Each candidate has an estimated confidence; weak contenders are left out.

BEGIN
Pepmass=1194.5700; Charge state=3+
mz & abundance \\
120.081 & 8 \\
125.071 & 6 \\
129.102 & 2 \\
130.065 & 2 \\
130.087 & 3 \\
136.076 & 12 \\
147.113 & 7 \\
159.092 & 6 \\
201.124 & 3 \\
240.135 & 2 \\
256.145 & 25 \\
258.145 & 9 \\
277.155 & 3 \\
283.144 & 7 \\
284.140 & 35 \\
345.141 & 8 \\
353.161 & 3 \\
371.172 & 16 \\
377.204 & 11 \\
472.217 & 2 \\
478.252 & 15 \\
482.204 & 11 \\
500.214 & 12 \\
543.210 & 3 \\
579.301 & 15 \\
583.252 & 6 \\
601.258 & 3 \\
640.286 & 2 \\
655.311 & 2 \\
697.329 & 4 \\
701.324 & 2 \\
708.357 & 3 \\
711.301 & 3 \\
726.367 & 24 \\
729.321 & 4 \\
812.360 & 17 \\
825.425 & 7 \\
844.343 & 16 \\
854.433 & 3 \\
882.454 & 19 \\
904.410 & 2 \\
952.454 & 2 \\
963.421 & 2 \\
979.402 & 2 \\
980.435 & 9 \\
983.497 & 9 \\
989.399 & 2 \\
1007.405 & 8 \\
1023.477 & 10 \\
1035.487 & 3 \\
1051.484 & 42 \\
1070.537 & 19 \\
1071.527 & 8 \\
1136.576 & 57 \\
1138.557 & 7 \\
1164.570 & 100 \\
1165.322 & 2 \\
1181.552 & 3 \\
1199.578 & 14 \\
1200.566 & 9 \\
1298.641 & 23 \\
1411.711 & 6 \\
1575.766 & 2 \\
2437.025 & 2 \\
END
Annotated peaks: immonium F at 120.08, y1-H2O at 129.10, y1-NH3 at 130.09, immonium Y at 136.08, y1 at 147.11, immonium W at 159.09, int PAA at 240.14, int PW-CO at 256.15, y2-H2O at 258.15, int YI at 277.16, a2 at 283.14, int PW at 284.14, int TGAD at 345.14, int PWS-H2O at 353.16, int PWS at 371.17, y3 at 377.20, y4 at 478.25, int PWSE at 500.21, y5 at 579.30, int PWSET at 601.26, b5 at 697.33, y6-H2O at 708.36, y6 at 726.37, b6 at 812.36, y7 at 825.43, y8 at 882.45, a8 at 952.45, b8-NH3 at 963.42, b8 at 980.44, y9 at 983.50, b9 at 1051.48, y10 at 1070.54, a10 at 1136.58, b10 at 1164.57, y11-H2O at 1181.55, y11 at 1199.58, y22-H2O++ at 1200.57, y12 at 1298.64, y13 at 1411.71
Sequence: FYTERDPAAIPWSETGADYIVESTGVFTTTEK (confidence 0.99)
Modifications: none
Chemical formula: C162H237N37O55
Theoretical neutral mass: 3580.6886 Da
Mass error: -0.1 ppm
Species: Neurospora crassa
Precursor neutral mass: 3580.688 Da
Order taken from the database: F1-R5, P7-A8, P11-Y19, T30-E31

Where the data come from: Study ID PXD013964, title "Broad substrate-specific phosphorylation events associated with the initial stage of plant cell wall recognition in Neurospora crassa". Biological source: Neurospora crassa. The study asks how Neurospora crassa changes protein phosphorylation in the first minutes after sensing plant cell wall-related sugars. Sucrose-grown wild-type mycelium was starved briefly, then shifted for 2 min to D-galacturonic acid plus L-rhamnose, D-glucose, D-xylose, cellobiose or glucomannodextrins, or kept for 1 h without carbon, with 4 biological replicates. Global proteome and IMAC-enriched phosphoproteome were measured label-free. Sample details: strain: FGSC 2489; genotype: wild type; medium: Vogel's salts, pre-grown on 2% sucrose; treatment: cellobiose; dose: 0.5%; time: 2 minute. Protein digestion was performed with trypsin. Mass spectrometer: Q Exactive.